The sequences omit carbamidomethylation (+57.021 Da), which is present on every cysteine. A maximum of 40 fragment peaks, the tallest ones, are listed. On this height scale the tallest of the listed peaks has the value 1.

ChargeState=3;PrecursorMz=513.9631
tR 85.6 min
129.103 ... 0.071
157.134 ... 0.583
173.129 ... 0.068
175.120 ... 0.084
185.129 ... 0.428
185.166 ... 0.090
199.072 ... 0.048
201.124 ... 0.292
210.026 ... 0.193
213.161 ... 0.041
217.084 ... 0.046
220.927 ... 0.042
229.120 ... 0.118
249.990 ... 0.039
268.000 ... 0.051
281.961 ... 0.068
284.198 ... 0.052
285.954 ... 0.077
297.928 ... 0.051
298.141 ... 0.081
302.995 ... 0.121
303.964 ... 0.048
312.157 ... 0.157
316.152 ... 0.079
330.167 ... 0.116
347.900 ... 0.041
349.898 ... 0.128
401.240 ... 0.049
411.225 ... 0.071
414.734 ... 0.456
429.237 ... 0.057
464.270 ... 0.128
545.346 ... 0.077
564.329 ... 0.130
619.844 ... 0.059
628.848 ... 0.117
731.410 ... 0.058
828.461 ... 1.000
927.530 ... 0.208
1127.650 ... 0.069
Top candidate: ALVESIVPADKLER (prob. 0.99)
Mods: none; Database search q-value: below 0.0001; Precursor neutral mass: 1538.867 Da; Stretches of unproven order: A1-L2, S5-I6, A9-D10, K11-E13
Annotated peaks:
129.103 ... 0.071 = ?
157.134 ... 0.583 = a2
173.129 ... 0.068 = internal SI-CO
175.120 ... 0.084 = y1
185.129 ... 0.428 = b2
185.166 ... 0.090 = internal LV-CO
199.072 ... 0.048 = internal ES-H2O
201.124 ... 0.292 = internal SI
210.026 ... 0.193 = ?
213.161 ... 0.041 = internal LV
217.084 ... 0.046 = internal ES
220.927 ... 0.042 = ?
229.120 ... 0.118 = internal VE
249.990 ... 0.039 = ?
268.000 ... 0.051 = ?
281.961 ... 0.068 = ?
284.198 ... 0.052 = b3
285.954 ... 0.077 = ?
297.928 ... 0.051 = ?
298.141 ... 0.081 = internal VES-H2O
302.995 ... 0.121 = ?
303.964 ... 0.048 = ?
312.157 ... 0.157 = internal ESI-H2O
316.152 ... 0.079 = internal VES
330.167 ... 0.116 = internal ESI
347.900 ... 0.041 = ?
349.898 ... 0.128 = ?
401.240 ... 0.049 = ?
411.225 ... 0.071 = ?
414.734 ... 0.456 = y7^2+
429.237 ... 0.057 = internal LVES
464.270 ... 0.128 = y8^2+
545.346 ... 0.077 = y4
564.329 ... 0.130 = y10^2+
619.844 ... 0.059 = y11-H2O^2+
628.848 ... 0.117 = y11^2+
731.410 ... 0.058 = y6
828.461 ... 1.000 = y7
927.530 ... 0.208 = y8
1127.650 ... 0.069 = y10

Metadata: Digestion protease: trypsin. Instrument used: Q Exactive.